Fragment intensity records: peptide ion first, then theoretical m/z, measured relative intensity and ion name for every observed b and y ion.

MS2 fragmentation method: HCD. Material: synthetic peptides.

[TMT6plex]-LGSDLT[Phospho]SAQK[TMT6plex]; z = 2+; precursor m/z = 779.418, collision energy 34
343.254 / 490 (b(1))
376.276 / 999 (y(1))
400.276 / 160 (b(2))
487.308 / 170 (b(3))
504.334 / 340 (y(2))
575.371 / 240 (y(3))
602.335 / 949 (b(4))
662.403 / 509 (y(4))
715.419 / 240 (b(5))

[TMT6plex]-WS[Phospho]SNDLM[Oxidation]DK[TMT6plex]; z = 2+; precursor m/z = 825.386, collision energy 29
376.276 / 999 (y(1))
416.250 / 350 (b(1))
491.303 / 120 (y(2))
583.248 / 80 (b(2))
638.338 / 60 (y(3))
670.280 / 20 (b(3))
751.422 / 210 (y(4))
866.449 / 40 (y(5))
899.350 / 180 (b(5))
980.492 / 40 (y(6))
1012.434 / 30 (b(6))
1067.524 / 130 (y(7))
1274.496 / 70 (b(8))

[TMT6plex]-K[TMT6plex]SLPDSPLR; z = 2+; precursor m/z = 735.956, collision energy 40
175.119 / 370 (y(1))
385.256 / 80 (y(3))
472.288 / 999 (y(4))
500.316 / 260 (b(5)^2)
543.832 / 90 (b(6)^2)
587.428 / 160 (b(1))
592.358 / 50 (b(7)^2)
648.900 / 30 (b(8)^2)
674.460 / 150 (b(2))
684.367 / 70 (y(6))
787.544 / 140 (b(3))
797.452 / 40 (y(7))
884.484 / 60 (y(8))
999.624 / 400 (b(5))
1086.656 / 60 (b(6))

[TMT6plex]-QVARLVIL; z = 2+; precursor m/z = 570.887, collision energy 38
245.186 / 250 (y(2))
342.721 / 624 (b(4)^2)
358.229 / 375 (b(1))
399.263 / 250 (b(5)^2)
448.798 / 999 (b(6)^2)
457.297 / 375 (b(2))
505.340 / 624 (b(7)^2)
528.334 / 125 (b(3))
684.477 / 125 (y(6))
783.545 / 250 (y(7))

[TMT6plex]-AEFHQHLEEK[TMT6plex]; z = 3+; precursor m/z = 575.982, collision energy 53
301.207 / 270 (b(1))
357.692 / 20 (b(4)^2)
376.276 / 140 (y(1))
421.722 / 20 (b(5)^2)
430.250 / 999 (b(2))
505.318 / 100 (y(2))
577.318 / 440 (b(3))
634.361 / 90 (y(3))
714.377 / 100 (b(4))
747.445 / 60 (y(4))
842.436 / 30 (b(5))

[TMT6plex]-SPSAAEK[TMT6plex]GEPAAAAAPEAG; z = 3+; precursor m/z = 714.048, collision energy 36
147.076 / 50 (y(2))
276.119 / 40 (y(3))
317.202 / 170 (b(1))
373.172 / 589 (y(4))
444.209 / 50 (y(5))
501.287 / 20 (b(3))
565.335 / 200 (b(7)^2)
572.324 / 70 (b(4))
593.845 / 110 (b(8)^2)
643.361 / 100 (b(5))
658.367 / 919 (b(9)^2)
706.893 / 80 (b(10)^2)
742.411 / 430 (b(11)^2)
772.404 / 50 (b(6))
777.930 / 659 (b(12)^2)
813.449 / 999 (b(13)^2)
848.967 / 969 (b(14)^2)
884.486 / 509 (b(15)^2)
997.533 / 30 (b(17)^2)
1315.726 / 40 (b(9))

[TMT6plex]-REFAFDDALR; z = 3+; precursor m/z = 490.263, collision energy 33
175.119 / 320 (y(1))
193.639 / 50 (b(1)^2)
258.161 / 100 (b(2)^2)
288.203 / 20 (y(2))
331.695 / 40 (b(3)^2)
359.240 / 370 (y(3))
367.213 / 40 (b(4)^2)
368.685 / 30 (y(6)^2)
440.748 / 50 (b(5)^2)
474.267 / 280 (y(4))
498.261 / 460 (b(6)^2)
555.775 / 999 (b(7)^2)
589.294 / 240 (y(5))
591.293 / 420 (b(8)^2)
647.835 / 140 (b(9)^2)
733.419 / 10 (b(4))
736.362 / 140 (y(6))
807.400 / 40 (y(7))
954.468 / 30 (y(8))
1110.542 / 20 (b(7))
1181.579 / 10 (b(8))

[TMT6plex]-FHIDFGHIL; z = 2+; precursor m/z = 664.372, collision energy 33
245.186 / 50 (y(2))
371.708 / 60 (b(4)^2)
377.239 / 60 (b(1))
382.245 / 60 (y(3))
439.266 / 30 (y(4))
445.242 / 30 (b(5)^2)
473.753 / 180 (b(6)^2)
514.298 / 110 (b(2))
542.282 / 999 (b(7)^2)
586.335 / 50 (y(5))
598.824 / 160 (b(8)^2)
627.382 / 80 (b(3))
701.362 / 20 (y(6))
742.409 / 320 (b(4))
889.477 / 130 (b(5))
946.498 / 549 (b(6))
951.505 / 20 (y(8))
1083.557 / 60 (b(7))

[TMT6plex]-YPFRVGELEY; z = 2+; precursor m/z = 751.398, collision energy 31
182.081 / 50 (y(1))
311.124 / 20 (y(2))
393.234 / 569 (b(1))
424.208 / 10 (y(3))
446.766 / 10 (b(5)^2)
475.276 / 20 (b(6)^2)
490.286 / 10 (b(2))
539.798 / 300 (b(7)^2)
555.285 / 10 (y(9)^2)
596.340 / 110 (b(8)^2)
637.355 / 40 (b(3))
660.861 / 609 (b(9)^2)
709.340 / 10 (y(6))
793.456 / 20 (b(4))
865.441 / 20 (y(7))
1012.510 / 40 (y(8))
1078.588 / 50 (b(7))
1109.563 / 999 (y(9))
1191.672 / 30 (b(8))
1320.715 / 30 (b(9))

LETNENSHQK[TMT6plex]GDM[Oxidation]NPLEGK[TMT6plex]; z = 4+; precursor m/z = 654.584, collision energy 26
243.134 / 130 (b(2))
376.276 / 72 (y(1))
386.742 / 203 (y(5)^2)
433.297 / 492 (y(2))
562.340 / 999 (y(3))
615.286 / 217 (b(14)^3)
647.637 / 174 (b(15)^3)
675.424 / 43 (y(4))
685.332 / 101 (b(16)^3)
705.862 / 43 (b(10)^2)
728.346 / 145 (b(17)^3)
758.051 / 58 (y(16)^3)
772.477 / 58 (y(5))
791.734 / 275 (y(17)^3)
791.887 / 43 (b(12)^2)
834.748 / 87 (y(18)^3)
865.404 / 43 (b(13)^2)
922.426 / 376 (b(14)^2)

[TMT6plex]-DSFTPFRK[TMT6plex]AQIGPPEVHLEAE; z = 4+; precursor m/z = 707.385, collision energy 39
148.060 / 50 (y(1))
219.098 / 50 (y(2))
345.197 / 60 (b(1))
432.229 / 20 (b(2))
546.312 / 60 (b(10)^3)
579.298 / 30 (b(3))
584.007 / 10 (b(11)^3)
598.283 / 10 (y(5))
603.014 / 290 (b(12)^3)
635.365 / 140 (b(13)^3)
667.716 / 60 (b(14)^3)
680.345 / 40 (b(4))
710.730 / 999 (b(15)^3)
743.753 / 320 (b(16)^3)
754.935 / 10 (b(9)^2)
789.439 / 10 (b(17)^3)
818.964 / 40 (b(10)^2)
875.506 / 30 (b(11)^2)
904.017 / 40 (b(12)^2)
952.543 / 10 (b(13)^2)
1001.070 / 10 (b(14)^2)
1065.591 / 90 (b(15)^2)

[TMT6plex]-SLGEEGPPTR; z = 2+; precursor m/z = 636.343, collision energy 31
175.119 / 390 (y(1))
317.202 / 260 (b(1))
430.286 / 170 (b(2))
470.272 / 180 (y(4))
487.308 / 60 (b(3))
527.294 / 999 (y(5))
616.350 / 559 (b(4))
656.336 / 400 (y(6))
745.393 / 949 (b(5))
802.414 / 679 (b(6))
842.400 / 310 (y(8))
899.467 / 60 (b(7))
955.484 / 220 (y(9))
1097.568 / 200 (b(9))

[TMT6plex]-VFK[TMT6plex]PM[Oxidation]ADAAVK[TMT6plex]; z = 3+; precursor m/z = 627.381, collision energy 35
329.239 / 444 (b(1))
376.276 / 527 (y(1))
402.245 / 14 (y(6)^2)
417.286 / 694 (b(3)^2)
465.812 / 14 (b(4)^2)
475.344 / 278 (y(2))
476.307 / 180 (b(2))
524.289 / 28 (y(8)^2)
539.330 / 111 (b(5)^2)
546.381 / 291 (y(3))
574.849 / 55 (b(6)^2)
617.418 / 999 (y(4))
632.362 / 472 (b(7)^2)
667.881 / 83 (b(8)^2)
702.918 / 83 (y(9)^2)
703.399 / 166 (b(9)^2)
732.445 / 194 (y(5))
752.934 / 83 (b(10)^2)
776.452 / 125 (y(10)^2)
803.482 / 125 (y(6))
833.565 / 83 (b(3))
1047.571 / 111 (y(8))

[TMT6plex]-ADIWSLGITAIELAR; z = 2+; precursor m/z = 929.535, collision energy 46
175.119 / 260 (y(1))
246.156 / 40 (y(2))
301.207 / 130 (b(1))
359.240 / 100 (y(3))
416.234 / 999 (b(2))
488.283 / 30 (y(4))
529.318 / 210 (b(3))
601.367 / 20 (y(5))
672.404 / 30 (y(6))
715.398 / 110 (b(4))
773.452 / 20 (y(7))
802.430 / 140 (b(5))
886.536 / 10 (y(8))
915.514 / 40 (b(6))
943.557 / 30 (y(9))
972.535 / 140 (b(7))
1056.641 / 10 (y(10))
1085.619 / 20 (b(8))
1143.673 / 30 (y(11))
1329.753 / 20 (y(12))
1442.837 / 20 (y(13))